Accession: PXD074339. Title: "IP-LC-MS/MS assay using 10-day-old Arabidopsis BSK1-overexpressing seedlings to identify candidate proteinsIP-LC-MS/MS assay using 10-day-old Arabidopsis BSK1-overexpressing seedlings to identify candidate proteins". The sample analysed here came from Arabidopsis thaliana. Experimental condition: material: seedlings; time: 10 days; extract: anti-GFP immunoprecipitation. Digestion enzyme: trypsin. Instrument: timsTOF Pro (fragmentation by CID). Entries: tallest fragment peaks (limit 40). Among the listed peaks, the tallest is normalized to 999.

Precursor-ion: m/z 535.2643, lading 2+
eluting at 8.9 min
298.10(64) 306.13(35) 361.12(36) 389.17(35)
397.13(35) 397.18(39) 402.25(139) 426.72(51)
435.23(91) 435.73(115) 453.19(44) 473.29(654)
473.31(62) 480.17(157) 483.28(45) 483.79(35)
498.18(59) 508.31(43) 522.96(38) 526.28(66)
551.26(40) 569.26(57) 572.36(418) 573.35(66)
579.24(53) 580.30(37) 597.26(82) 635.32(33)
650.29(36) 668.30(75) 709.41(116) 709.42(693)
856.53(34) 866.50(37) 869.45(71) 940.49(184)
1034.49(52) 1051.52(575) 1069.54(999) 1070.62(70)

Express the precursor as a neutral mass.
The m/z less the proton mass (1.00728), all multiplied by 2, is 1068.514 Da.

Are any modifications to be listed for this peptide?
Yes. To be listed: carbamidomethylation on C3.

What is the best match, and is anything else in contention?
EAC(+57.02)HVAVQR
Confidence in the match: high, 99%

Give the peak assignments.
402.25 y3, 473.29 y4, 572.36 y5, 709.41 y6, 869.45 y7, 435.23 y7++, 940.49 y8, 361.12 b3, 498.18 b4, 597.26 b5, 668.30 b6, 426.72 y7-NH3++, 480.17 b4-H2O, 579.24 b5-H2O, 569.26 a5, 1069.54 precursor

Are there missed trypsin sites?
None present.

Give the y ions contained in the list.
y3, y4, y5, y6, y7 and y8.

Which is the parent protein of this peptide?
L-arabinokinase (ARA1, O23461), residues 579 to 587; the same sequence is also encoded elsewhere (other genes: 3).